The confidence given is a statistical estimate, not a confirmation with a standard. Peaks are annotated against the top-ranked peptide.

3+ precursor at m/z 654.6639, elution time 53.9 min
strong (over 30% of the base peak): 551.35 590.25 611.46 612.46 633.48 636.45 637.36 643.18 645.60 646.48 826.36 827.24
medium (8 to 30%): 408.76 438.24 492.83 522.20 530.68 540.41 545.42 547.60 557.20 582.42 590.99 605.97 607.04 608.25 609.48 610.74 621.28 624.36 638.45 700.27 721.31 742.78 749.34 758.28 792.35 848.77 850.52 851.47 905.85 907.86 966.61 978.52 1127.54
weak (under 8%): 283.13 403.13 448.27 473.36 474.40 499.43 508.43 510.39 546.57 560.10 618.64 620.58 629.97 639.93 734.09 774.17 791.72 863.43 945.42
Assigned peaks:
608.25,y5
850.52,y7 +EI
492.83,y8++ +K(+6)
700.27,y11++ +WND
758.28,y12++ +D
826.36,y13++ +H
551.35,y13+++
907.86,y14++ +Y
605.97,y14+++
448.27,b3 +FYH
749.34,b5 +DW
863.43,b6 +N
978.52,b7 +D
557.20,b8++ +K(+6)
621.28,b9++ +E
742.78,b11++ +IE
792.35,b12++ +V
848.77,b13++ +L
905.85,b14++ +N
612.46,b9-H2O++
283.13,a2
721.31,y6 or a5
Peptide: FYHDWNDK(+6)EIEVLNK(+6)
Certainty: 99%
Lower-ranked matches: none found
Modified residues: a heavy SILAC label on K8 and a heavy SILAC label on K15 | Calculated mass: 1960.9722 Da | Matched intensity: 38% | Organism: Mus musculus | Residues the ladder does not order: none

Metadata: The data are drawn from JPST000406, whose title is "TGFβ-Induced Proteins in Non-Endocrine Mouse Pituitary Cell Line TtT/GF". Source organism: Mus musculus. Sample details: strain: TtT/GF; material: cultured cells; silac mix: vehicle (light) and TGFβ (heavy); fraction: fraction 6. Digestion protease: trypsin. Acquired on LTQ Orbitrap. Fragment m/z values are accurate only to about 0.5.